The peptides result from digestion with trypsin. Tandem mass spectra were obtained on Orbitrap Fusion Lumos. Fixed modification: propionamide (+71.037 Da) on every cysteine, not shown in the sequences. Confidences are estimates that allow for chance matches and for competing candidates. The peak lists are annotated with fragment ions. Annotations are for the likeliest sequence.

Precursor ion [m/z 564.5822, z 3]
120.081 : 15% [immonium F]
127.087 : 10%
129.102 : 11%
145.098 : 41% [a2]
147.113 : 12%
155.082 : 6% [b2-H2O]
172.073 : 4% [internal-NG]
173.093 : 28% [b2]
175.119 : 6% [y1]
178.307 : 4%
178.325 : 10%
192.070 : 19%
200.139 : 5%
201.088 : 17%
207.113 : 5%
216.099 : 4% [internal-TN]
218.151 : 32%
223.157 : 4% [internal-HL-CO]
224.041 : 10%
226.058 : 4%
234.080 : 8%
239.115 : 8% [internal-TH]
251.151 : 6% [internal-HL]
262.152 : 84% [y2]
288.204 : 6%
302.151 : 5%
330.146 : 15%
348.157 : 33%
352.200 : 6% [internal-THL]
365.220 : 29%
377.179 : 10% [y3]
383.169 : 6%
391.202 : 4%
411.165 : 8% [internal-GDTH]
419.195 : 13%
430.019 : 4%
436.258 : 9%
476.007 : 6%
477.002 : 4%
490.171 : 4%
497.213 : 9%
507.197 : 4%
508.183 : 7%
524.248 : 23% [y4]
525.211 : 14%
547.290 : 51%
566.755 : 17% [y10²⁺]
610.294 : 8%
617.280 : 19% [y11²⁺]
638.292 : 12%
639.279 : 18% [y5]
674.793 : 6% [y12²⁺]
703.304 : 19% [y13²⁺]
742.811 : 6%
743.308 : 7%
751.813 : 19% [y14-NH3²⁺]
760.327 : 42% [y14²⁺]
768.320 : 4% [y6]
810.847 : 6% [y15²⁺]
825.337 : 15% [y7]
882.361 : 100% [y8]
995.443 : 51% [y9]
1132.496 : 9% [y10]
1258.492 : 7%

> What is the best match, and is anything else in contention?
ATNGDTHLGGEDFDSR (very strong, 99%)

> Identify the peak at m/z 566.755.
The signal at m/z 566.755 corresponds to y10²⁺, namely the last 10 residues (HLGGEDFDSR), charge 2+.

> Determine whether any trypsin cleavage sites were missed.
None.